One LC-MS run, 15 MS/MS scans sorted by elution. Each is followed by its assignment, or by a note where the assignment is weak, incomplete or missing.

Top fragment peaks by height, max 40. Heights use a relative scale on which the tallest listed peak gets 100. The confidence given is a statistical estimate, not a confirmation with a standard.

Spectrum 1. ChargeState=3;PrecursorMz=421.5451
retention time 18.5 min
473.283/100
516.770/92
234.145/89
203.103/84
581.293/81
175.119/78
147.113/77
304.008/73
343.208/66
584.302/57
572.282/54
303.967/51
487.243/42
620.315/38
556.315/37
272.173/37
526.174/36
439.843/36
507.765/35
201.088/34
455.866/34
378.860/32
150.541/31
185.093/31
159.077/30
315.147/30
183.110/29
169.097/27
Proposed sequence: no peptide assigned

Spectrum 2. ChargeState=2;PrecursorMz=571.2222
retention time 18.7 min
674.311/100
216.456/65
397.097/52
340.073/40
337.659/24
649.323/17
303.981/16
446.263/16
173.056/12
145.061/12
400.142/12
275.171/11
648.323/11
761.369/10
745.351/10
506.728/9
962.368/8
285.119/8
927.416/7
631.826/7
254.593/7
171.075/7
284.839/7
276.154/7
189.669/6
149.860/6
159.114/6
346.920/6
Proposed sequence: not identified

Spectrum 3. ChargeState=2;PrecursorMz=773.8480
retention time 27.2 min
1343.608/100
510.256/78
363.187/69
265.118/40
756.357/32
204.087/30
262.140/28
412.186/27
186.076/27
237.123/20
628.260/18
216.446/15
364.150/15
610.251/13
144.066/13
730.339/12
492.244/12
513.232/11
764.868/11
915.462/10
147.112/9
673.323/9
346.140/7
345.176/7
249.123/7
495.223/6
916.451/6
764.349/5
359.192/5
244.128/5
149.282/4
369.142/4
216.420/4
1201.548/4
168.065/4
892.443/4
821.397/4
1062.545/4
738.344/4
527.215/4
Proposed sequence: no confident match

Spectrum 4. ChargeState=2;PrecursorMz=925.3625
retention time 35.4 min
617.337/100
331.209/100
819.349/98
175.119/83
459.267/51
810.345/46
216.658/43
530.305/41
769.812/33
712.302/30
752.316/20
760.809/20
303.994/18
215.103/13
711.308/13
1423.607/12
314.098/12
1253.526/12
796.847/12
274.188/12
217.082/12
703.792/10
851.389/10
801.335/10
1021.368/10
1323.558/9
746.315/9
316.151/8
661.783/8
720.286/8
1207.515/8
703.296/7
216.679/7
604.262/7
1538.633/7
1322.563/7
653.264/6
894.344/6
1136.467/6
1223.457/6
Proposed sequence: unknown

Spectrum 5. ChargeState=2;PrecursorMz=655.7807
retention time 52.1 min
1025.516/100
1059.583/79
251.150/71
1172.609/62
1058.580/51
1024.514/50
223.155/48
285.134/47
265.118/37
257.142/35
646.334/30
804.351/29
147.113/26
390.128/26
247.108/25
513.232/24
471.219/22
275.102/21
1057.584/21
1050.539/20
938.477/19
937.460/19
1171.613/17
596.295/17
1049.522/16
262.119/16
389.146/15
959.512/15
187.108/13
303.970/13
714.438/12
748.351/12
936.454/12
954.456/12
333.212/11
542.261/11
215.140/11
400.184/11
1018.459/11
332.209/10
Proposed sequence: not identified

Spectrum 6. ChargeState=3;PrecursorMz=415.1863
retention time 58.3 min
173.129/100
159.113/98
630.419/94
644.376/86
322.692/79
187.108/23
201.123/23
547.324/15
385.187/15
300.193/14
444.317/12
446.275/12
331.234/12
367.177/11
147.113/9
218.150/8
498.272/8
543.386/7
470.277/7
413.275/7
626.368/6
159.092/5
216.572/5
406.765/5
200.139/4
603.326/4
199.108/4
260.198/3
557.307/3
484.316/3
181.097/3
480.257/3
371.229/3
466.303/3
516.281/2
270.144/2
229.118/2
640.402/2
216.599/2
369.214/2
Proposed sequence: no peptide assigned

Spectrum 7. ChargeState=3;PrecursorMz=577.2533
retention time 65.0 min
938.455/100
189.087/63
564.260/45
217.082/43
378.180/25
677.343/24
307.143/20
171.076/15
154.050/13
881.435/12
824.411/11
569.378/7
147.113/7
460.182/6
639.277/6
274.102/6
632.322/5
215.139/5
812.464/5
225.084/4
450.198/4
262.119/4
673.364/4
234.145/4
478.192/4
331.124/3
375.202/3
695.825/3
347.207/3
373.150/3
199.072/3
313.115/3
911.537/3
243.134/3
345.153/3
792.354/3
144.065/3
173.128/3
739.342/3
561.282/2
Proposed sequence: no confident match
Part of the spectrum fits: SEGGFIWAC[Carbamidomethyl]K (2+, m/z 577.77): 147.11 -> y1, 217.08 -> b2, 274.10 -> b3, 307.14 -> y2, 331.12 -> b4, 378.18 -> y3, 478.19 -> b5, 564.26 -> y4, 677.34 -> y5, 824.41 -> y6, 881.44 -> y7, 938.46 -> y8

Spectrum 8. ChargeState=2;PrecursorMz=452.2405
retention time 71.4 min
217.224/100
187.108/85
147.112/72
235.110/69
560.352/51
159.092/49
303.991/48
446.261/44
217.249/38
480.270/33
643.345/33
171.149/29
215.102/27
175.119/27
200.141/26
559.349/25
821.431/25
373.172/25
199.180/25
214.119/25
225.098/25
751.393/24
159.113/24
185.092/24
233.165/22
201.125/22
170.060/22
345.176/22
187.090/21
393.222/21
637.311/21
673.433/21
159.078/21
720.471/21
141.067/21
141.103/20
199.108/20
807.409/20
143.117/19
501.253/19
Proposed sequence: no confident match

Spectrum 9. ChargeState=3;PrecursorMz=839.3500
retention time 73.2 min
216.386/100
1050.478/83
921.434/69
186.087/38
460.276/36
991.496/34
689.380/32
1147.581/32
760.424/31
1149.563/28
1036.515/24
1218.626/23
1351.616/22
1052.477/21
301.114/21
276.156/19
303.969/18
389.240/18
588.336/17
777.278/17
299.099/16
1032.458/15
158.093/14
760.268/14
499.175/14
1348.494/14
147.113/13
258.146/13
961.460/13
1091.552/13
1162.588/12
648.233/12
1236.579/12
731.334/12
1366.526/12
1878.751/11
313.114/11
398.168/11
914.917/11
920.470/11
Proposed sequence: none found

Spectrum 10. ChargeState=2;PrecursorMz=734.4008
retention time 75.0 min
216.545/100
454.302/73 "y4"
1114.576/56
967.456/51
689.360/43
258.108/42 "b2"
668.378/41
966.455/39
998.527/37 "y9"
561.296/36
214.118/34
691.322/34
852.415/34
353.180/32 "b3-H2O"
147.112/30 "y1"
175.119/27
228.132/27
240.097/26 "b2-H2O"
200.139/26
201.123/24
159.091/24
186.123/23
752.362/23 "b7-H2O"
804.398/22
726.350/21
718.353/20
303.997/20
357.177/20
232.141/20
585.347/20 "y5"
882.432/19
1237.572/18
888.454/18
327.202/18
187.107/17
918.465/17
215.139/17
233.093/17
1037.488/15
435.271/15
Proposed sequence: EQLVDQGIMPPLK (75%)

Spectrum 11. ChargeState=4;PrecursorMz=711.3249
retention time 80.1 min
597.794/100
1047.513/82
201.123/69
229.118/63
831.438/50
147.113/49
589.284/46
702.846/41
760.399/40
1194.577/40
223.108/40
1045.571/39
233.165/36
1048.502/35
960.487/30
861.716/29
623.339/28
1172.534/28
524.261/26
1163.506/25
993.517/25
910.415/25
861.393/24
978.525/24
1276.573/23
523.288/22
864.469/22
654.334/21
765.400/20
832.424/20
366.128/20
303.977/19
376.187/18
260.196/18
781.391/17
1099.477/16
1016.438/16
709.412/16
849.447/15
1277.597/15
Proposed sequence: no confident match

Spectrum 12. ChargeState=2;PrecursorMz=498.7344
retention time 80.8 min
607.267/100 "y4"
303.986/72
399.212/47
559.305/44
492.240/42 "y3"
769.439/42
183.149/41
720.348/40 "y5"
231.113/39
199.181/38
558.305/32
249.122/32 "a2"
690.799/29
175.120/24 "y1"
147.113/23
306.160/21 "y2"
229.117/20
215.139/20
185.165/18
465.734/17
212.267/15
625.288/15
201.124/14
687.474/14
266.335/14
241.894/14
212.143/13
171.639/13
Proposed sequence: EFIDWMR (90%)
Mods: none | Precursor mass error: +0.8 ppm | Backbone bonds with an ion: 5 of 6

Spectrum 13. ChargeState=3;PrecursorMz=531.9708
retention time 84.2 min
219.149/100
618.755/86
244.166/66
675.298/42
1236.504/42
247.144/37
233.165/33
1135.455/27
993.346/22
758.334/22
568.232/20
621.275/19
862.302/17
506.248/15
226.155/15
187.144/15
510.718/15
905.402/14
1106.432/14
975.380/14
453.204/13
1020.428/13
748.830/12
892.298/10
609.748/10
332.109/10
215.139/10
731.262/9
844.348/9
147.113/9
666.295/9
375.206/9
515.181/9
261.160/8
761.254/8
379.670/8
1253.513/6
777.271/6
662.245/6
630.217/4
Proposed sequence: no confident match
Part of the spectrum fits: VFITDDFHDMMPK (3+, m/z 532.58): 147.11 -> y1, 244.17 -> y2, 247.14 -> b2, 375.21 -> y3, 506.25 -> y4, 621.28 -> y5, 758.33 -> y6, 905.40 -> y7, 1020.43 -> y8, 1135.46 -> y9, 1236.50 -> y10

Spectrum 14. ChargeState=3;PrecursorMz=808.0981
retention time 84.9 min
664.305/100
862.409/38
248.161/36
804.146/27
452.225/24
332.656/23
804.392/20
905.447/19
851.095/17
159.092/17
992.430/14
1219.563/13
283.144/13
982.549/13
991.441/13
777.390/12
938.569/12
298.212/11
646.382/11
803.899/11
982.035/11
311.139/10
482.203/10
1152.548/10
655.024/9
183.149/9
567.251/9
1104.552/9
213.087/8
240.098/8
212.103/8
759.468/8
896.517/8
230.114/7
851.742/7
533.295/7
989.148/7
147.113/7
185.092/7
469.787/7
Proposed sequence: no peptide assigned

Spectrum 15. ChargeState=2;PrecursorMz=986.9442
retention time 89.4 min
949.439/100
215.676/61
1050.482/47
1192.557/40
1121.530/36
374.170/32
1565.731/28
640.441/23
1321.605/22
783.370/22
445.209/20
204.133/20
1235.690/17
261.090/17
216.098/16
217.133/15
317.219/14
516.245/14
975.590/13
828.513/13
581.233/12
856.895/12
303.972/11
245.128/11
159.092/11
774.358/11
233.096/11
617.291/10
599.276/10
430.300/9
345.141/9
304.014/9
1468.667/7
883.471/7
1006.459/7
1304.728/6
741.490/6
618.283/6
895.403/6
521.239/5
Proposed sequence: no reliable match

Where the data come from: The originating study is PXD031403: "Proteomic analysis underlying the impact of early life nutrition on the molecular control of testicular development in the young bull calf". The specimen is from Bos taurus. Sample conditions: material: testes parenchyma. The proteins were cleaved with trypsin. The spectra come from Q Exactive, and fragmentation was by HCD.